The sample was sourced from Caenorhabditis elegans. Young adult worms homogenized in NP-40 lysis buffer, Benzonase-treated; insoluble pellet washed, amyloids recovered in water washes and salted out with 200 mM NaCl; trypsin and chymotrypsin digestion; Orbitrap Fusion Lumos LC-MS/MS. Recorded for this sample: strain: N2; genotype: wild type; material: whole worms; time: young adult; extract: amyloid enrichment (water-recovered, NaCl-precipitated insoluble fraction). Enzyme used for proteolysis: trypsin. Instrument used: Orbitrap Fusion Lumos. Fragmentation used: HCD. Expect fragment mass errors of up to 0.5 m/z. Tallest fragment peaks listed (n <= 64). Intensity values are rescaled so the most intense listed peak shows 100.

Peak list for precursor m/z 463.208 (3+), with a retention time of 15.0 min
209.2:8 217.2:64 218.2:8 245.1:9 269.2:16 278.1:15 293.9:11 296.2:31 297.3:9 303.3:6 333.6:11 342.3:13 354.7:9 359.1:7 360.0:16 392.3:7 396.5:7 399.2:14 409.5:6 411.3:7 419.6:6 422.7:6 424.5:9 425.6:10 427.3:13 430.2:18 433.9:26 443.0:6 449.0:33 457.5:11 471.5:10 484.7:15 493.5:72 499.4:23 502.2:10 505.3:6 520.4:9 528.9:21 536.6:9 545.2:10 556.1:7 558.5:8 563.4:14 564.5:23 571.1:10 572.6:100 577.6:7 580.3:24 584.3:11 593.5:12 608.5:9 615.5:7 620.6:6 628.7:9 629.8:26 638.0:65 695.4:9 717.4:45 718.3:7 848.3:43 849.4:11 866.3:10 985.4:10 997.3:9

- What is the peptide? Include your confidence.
  * LMSAHMHMGNMK	0.99

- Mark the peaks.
  217.2 a2; 245.1 b2; 278.1 y2; 359.1 y6²⁺; 392.3 y3; 449.0 y4; 457.5 p-H2O³⁺; 493.5 y8²⁺; 528.9 y9²⁺; 556.1 b10²⁺; 572.6 y10²⁺; 580.3 y5; 638.0 y11²⁺; 717.4 y6; 718.3 y6 13C; 848.3 y7; 849.4 y7 13C; 985.4 y8

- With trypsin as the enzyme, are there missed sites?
  None present.

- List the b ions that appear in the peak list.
  b2 and b10.

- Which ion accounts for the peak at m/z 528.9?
  The identity of the m/z 528.9 peak is y9²⁺: the last 9 residues (AHMHMGNMK), charge 2+.